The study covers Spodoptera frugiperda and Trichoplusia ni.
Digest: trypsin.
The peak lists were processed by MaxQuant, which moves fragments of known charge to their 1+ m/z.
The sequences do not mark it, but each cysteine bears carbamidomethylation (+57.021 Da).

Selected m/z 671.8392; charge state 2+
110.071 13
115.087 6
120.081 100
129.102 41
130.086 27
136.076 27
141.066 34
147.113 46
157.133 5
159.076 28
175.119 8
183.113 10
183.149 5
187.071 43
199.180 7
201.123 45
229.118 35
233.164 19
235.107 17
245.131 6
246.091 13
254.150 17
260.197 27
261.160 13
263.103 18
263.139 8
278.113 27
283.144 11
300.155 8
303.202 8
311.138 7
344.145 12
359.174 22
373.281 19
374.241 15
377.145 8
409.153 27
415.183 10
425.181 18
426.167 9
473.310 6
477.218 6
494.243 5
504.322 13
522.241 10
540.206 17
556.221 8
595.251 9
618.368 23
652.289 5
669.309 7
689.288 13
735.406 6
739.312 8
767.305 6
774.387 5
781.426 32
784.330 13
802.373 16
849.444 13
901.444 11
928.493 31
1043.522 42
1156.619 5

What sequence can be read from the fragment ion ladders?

The precursor, m/z 671.8392 with charge state 2+, has neutral mass 1341.664 Da.

y-ion ladder, read starting at the C-terminus, from H2O plus a proton (19.018):
y1 147.113: +128.095 = K
y2 260.197: +113.084 = L/I
y3 373.281: +113.084 = L/I
y4 504.322: +131.041 = M
y5 618.368: +114.046 = N
y6 781.426: +163.058 = Y
y7 928.493: +147.067 = F
y8 1043.522: +115.029 = D
Remainder from the last y ion to MH+: 299.15 = a gap that could be L/I + W

Reading the b ions from the N-terminus, with a proton (1.007) as the start:
b 187.071: +186.064 = a gap that could be W, or A + D, or E + G
b 300.155: +113.084 = L/I
b 415.183: +115.028 = D

What the steps support is [186.064 Da]LDFYNMLLK; they leave the rest open. Read L as L or I.

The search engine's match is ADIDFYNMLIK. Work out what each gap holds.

AD weighs 186.064, for the gap of 186.064.
Whole peptide: calculated 1341.664 Da, measured 1341.664.

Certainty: 0.99
Labelled peaks: {"120.081": "imm. F", "129.102": "y1-H2O", "130.086": "y1-NH3", "136.076": "imm. Y", "147.113": "y1", "159.076": "a2", "187.071": "b2", "201.123": "DI-CO internal", "229.118": "DI internal", "235.107": "DF-CO internal", "245.131": "ML internal", "246.091": "NM internal", "260.197": "y2", "263.103": "DF internal", "278.113": "YN internal", "283.144": "FY-CO internal", "300.155": "b3", "311.138": "FY internal", "344.145": "DID internal", "359.174": "NML internal", "373.281": "y3", "409.153": "YNM internal", "415.183": "b4", "425.181": "FYN internal", "426.167": "DFY internal", "504.322": "y4", "522.241": "YNML internal", "540.206": "DFYN internal", "556.221": "FYNM internal", "618.368": "y5", "781.426": "y6", "928.493": "y7", "1043.522": "y8"}